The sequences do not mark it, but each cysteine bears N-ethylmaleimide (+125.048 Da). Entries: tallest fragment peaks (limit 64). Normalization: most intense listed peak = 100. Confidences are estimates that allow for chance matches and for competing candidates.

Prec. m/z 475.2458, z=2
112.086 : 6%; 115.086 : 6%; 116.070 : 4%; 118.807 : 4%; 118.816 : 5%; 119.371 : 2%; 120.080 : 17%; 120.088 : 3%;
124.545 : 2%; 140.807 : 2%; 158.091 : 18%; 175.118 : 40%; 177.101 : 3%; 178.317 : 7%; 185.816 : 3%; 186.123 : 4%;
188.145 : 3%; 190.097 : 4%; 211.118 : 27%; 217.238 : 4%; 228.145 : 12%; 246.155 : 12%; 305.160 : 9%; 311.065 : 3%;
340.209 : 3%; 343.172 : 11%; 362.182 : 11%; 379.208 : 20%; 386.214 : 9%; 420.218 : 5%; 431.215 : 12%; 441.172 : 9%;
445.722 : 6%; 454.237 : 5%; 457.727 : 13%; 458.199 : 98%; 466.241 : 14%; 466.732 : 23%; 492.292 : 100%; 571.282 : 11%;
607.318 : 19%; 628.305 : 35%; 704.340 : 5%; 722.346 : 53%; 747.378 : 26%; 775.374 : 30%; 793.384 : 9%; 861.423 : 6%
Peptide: ARDDIGFR (0.99)
Chemical formula: C40H64N14O13
Monoisotopic mass: 948.4777 Da
Error: -0.7 ppm
Intensity explained: 83%
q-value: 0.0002
Precursor neutral mass: 948.477 Da
Peaks accounted for:
- y4, 492.292
- b4, 458.199
- y6, 722.346
- y1, 175.118
- b6, 628.305
- b7, 775.374
- b2-NH3, 211.118
- a7, 747.378
- prec-NH3²⁺, 466.732
- y3, 379.208
- y5, 607.318
- y1-NH3, 158.091
- Imm-F, 120.080
- prec-H2O²⁺, 466.241
- b2, 228.145
- y7-NH3²⁺, 431.215
- b5, 571.282
- y3-NH3, 362.182
- b3, 343.172
- y2-NH3, 305.160
- b4-NH3, 441.172
- y7-NH3, 861.423
- Imm-R-NH3, 112.086
- y6-H2O, 704.340

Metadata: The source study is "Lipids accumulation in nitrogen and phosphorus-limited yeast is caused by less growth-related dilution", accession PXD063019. The study covers Yarrowia lipolytica and Rhodotorula toruloides. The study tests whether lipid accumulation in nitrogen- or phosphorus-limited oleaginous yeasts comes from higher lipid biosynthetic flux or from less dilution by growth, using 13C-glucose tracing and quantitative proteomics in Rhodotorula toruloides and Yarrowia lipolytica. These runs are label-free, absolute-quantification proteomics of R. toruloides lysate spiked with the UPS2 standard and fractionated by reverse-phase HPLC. Sample conditions: strain: IFO0880; material: cells; method: label-free data-dependent acquisition, Orbitrap Fusion Lumos. Proteolysis was carried out with trypsin. Spectra were acquired by HCD fragmentation.